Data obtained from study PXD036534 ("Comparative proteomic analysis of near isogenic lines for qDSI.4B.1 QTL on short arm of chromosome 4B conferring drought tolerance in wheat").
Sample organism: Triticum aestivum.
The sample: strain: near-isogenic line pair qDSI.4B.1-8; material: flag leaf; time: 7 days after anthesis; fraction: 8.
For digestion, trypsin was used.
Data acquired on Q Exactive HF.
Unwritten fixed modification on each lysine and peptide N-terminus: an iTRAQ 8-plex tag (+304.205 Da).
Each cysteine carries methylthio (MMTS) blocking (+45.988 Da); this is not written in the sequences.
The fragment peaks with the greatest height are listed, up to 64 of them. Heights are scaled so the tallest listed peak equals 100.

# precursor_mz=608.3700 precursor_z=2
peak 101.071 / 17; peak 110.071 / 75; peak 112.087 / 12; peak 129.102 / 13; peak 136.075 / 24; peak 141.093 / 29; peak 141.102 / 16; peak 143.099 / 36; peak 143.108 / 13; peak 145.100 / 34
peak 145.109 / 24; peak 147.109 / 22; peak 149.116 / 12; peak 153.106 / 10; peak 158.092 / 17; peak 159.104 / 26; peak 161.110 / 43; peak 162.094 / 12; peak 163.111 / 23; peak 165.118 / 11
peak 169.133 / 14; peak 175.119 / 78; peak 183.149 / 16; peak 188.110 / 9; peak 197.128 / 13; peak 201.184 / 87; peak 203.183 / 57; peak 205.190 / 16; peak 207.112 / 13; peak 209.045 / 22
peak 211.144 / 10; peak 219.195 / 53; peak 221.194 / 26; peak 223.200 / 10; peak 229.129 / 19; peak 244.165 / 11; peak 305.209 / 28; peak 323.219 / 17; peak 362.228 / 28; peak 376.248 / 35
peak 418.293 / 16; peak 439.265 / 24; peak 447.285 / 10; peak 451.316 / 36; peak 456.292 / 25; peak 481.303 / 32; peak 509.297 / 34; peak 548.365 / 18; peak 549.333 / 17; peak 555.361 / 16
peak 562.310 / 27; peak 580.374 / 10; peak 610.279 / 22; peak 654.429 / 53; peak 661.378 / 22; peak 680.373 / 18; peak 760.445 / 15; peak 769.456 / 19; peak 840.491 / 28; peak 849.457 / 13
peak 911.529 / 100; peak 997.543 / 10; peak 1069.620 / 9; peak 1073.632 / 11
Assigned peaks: [(175.119, "y(1) +R"), (456.292, "y(4) +PIA"), (555.361, "y(5) +V"), (654.429, "y(6) +V"), (769.456, "y(7) +D"), (840.491, "y(8) +A"), (376.248, "b(1) +A"), (447.285, "b(2) +A"), (562.310, "b(3) +D"), (661.378, "b(4) +V"), (760.445, "b(5) +V"), (158.092, "y(1)-NH3"), (229.129, "y(2)-NH3"), (439.265, "y(4)-NH3"), (112.087, "R-NH3 immonium"), (305.209, "intact tag")]
Sequence: AADVVPIAR
Confidence: 99%
Modified residues: only the fixed ones
Error: -2.9 ppm
Matched intensity: 26%
Measured neutral mass: 1214.725 Da